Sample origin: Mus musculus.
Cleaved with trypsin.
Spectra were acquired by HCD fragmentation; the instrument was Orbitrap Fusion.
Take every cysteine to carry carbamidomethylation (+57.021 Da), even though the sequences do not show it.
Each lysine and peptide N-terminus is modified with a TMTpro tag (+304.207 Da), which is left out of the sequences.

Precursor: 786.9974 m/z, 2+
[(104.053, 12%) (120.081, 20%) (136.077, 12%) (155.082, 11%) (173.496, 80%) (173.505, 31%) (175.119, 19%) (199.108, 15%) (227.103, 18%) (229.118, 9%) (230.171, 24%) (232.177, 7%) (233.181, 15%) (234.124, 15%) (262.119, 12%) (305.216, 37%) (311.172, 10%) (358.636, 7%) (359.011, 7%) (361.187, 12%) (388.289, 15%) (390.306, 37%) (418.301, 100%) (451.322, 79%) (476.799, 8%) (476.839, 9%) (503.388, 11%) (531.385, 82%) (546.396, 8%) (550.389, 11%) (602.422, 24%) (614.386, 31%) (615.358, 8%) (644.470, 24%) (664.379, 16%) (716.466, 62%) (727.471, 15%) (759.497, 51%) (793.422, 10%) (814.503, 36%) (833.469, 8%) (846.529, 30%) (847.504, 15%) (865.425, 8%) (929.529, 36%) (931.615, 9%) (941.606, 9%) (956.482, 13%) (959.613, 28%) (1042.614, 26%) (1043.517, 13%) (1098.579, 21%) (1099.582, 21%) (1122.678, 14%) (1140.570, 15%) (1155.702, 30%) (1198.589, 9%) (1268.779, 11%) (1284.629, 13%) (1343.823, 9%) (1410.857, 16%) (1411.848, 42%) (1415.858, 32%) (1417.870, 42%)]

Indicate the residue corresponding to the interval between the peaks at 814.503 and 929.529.
The gap is 115.026, which matches aspartate (D), residue mass 115.027.

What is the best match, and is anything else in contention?
ILIDSIYK, confident

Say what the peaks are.
imm Y 136.077; int(ID) 229.118; intact tag 305.216; a1 390.306; b1 418.301; y1 451.322; a2 503.388; b2 531.385; y2 614.386; b3 644.470; y3 727.471; b4 759.497; y4 814.503; b5 846.529; y5 929.529; a6 931.615; b6-H2O 941.606; b6 959.613; y6 1042.614; b7 1122.678; y7 1155.702
Likely interfering peptide: LIANMPESGPSYEFQLTR, charge 3, m/z 786.41; its peaks: y1 175.119; b3 602.422; y5 664.379; b4 716.466; y6 793.422; b5 847.504; y7 956.482; y8 1043.517; y9 1140.570; y11 1284.629